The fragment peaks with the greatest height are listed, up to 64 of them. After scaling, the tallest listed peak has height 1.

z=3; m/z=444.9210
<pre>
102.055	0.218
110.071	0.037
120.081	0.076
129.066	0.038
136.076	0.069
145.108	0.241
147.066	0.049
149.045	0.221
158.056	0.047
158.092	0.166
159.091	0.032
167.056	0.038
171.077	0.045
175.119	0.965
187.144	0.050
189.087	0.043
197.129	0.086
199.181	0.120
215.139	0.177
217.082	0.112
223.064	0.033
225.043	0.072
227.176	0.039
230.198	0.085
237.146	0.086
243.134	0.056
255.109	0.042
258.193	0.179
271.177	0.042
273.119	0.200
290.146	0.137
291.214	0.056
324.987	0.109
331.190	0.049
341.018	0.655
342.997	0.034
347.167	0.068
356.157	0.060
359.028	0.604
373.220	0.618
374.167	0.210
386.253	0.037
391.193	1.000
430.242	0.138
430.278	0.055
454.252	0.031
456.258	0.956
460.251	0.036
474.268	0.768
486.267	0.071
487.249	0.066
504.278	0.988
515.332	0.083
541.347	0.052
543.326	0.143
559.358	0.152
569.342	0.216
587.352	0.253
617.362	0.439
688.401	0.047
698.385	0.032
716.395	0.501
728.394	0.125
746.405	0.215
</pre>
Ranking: {"[+144.1021]-IDTIEIITDR": 0.99}
Modified residues: an iTRAQ 4-plex tag on the N-terminus | Elemental formula: C55[13C]3H101N14[15N]O20 | Matched intensity: 75% | Cleavages seen: 9 of 9 | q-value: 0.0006 | Taxon: Mus musculus | Measured neutral mass: 1331.741 Da | Order not fixed by the main ion series: none
Interpreted peaks: 102.055 [imm(E)], 145.108 [cleaved tag], 158.092 [y1-NH3], 175.119 [y1], 187.144 [internal TI-CO], 189.087 [internal DT-CO], 197.129 [internal TI-H2O], 199.181 [internal II-CO], 215.139 [internal TI], 217.082 [internal DT], 227.176 [internal II], 230.198 [a1], 243.134 [internal IE], 258.193 [b1], 273.119 [y2-NH3], 290.146 [y2], 373.220 [b2], 374.167 [y3-NH3], 391.193 [y3], 456.258 [b3-H2O], 474.268 [b3], 486.267 [y4-H2O], 487.249 [y4-NH3], 504.278 [y4], 559.358 [a4], 569.342 [b4-H2O], 587.352 [b4], 617.362 [y5], 688.401 [a5], 698.385 [b5-H2O], 716.395 [b5], 728.394 [y6-H2O], 746.405 [y6]

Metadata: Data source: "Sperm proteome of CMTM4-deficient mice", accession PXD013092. The sample material stems from Mus musculus. Sample details: material: sperm; itraq mix: Cmtm4 knockout and wild type. Peptides were produced with trypsin as the protease. Spectrometer: Q Exactive.